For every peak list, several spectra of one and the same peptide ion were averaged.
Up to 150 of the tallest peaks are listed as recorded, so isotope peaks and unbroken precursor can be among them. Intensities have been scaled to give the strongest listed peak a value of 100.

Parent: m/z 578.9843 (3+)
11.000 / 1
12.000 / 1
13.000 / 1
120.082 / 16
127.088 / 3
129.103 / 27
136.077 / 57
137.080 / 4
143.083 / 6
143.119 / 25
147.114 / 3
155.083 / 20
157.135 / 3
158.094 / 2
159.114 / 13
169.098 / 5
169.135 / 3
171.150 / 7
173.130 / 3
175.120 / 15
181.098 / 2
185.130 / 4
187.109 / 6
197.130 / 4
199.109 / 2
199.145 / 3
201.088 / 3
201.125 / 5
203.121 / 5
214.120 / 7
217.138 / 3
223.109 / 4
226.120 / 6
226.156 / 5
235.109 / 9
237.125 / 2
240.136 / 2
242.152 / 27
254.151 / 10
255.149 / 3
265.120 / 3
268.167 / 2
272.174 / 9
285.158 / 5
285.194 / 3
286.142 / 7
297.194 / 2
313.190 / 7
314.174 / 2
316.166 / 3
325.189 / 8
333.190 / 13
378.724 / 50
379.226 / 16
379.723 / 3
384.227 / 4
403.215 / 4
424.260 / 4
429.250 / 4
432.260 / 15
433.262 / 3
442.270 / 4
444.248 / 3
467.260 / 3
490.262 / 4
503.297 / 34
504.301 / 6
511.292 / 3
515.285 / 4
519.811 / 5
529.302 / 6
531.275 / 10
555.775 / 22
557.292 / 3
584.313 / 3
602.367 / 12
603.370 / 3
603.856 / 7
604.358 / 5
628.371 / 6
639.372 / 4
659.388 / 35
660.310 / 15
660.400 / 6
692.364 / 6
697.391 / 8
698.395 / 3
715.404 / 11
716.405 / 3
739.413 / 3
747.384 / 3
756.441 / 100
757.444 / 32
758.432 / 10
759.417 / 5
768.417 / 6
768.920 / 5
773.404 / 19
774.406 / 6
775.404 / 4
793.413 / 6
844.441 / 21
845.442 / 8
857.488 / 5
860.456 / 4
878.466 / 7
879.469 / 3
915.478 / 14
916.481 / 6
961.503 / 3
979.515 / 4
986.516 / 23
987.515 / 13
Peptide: SVKEALSYTPGVAVGTR (confidence 0.99)
Mods: none
Formula: C76H127N21O25
Theoretical neutral mass: 1733.9312 Da
Bond coverage: 13 of 16
Interpreted peaks:
* 127.088 = int. PG-CO
* 136.077 = immonium Y
* 137.080 = immonium Y 13C
* 155.083 = int. PG
* 157.135 = int. AL-CO
* 158.094 = y1-NH3
* 159.114 = a2
* 169.098 = b2-H2O
* 173.130 = int. LS-CO
* 175.120 = y1
* 181.098 = int. TP-H2O
* 185.130 = int. AL
* 187.109 = b2
* 199.109 = int. TP
* 201.088 = int. EA
* 201.125 = int. LS
* 237.125 = int. YT-CO
* 254.151 = int. PGV
* 265.120 = int. YT
* 297.194 = b3-H2O
* 314.174 = int. EAL
* 316.166 = y3-NH3
* 325.189 = int. PGVA
* 333.190 = y3
* 378.724 = y8^2
* 379.226 = y8^2 13C
* 379.723 = y8^2 13C2
* 424.260 = int. PGVAV
* 429.250 = y9^2
* 432.260 = y4
* 433.262 = y4 13C
* 442.270 = int. KEAL
* 444.248 = b4
* 490.262 = b9^2
* 503.297 = y5
* 504.301 = y5 13C
* 515.285 = b5
* 602.367 = y6
* 603.370 = y6 13C
* 628.371 = b6
* 659.388 = y7
* 660.400 = y7 13C
* 697.391 = b7-H2O
* 698.395 = b7-H2O 13C
* 715.404 = b7
* 716.405 = b7 13C
* 739.413 = y8-NH3
* 756.441 = y8
* 757.444 = y8 13C
* 857.488 = y9
* 860.456 = b8-H2O
* 878.466 = b8
* 879.469 = b8 13C
* 961.503 = b9-H2O
* 979.515 = b9

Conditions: The sample derives from Escherichia coli. Spectra were acquired by HCD fragmentation.